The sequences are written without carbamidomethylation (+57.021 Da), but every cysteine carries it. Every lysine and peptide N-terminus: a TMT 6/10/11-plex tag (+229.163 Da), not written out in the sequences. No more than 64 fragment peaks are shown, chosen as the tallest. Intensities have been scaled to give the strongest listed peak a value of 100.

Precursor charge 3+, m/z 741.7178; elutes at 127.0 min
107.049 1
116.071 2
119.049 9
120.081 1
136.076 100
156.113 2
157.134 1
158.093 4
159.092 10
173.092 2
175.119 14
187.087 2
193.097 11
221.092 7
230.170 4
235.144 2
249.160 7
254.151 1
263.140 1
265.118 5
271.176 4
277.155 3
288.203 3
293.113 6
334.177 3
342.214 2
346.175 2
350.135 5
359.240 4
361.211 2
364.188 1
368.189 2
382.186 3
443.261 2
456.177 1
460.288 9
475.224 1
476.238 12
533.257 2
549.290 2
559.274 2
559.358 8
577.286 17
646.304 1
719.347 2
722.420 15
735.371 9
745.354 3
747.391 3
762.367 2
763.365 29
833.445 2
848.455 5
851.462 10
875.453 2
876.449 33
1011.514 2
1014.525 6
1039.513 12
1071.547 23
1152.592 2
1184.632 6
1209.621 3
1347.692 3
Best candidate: MDTWLYLGYEYVTALR (near certain)
Molecular formula: C102[13C]4H156N21[15N]O28S
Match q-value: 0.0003
Source protein: Serotransferrin (TF, A0ABI7XZV6)
Residues: 333-348
Protein's organism: Felis catus
Measured neutral mass: 2222.132 Da
Fragment assignments: 136.08 (imm(Y)), 158.09 (y1-NH3), 159.09 (imm(W)), 173.09 (int TA), 175.12 (y1), 193.10 (int GY-CO), 221.09 (int GY), 230.17 (intact tag), 235.14 (int YV-CO), 249.16 (int LY-CO), 263.14 (int YV), 265.12 (int YE-CO), 271.18 (y2-NH3), 277.16 (int LY), 288.20 (y2), 293.11 (int YE), 334.18 (int YLG), 342.21 (y3-NH3), 346.18 (int YVT-H2O), 350.14 (int GYE), 359.24 (y3), 361.21 (b1), 364.19 (int YVT), 443.26 (y4-NH3), 456.18 (int YEY), 460.29 (y4), 476.24 (b2), 549.29 (a3), 559.27 (b3-H2O), 559.36 (y5), 577.29 (b3), 722.42 (y6), 735.37 (a4), 745.35 (b4-H2O), 763.37 (b4), 833.45 (y7-H2O), 848.46 (a5), 851.46 (y7), 876.45 (b5), 1011.51 (a6), 1014.53 (y8), 1039.51 (b6), 1071.55 (y9), 1152.59 (b7), 1184.63 (y10), 1209.62 (b8), 1347.69 (y11)

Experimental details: Sample source (organism): Felis catus. Sample details: material: serum. The digest was prepared with trypsin. Measurements were performed with Q Exactive as the instrument.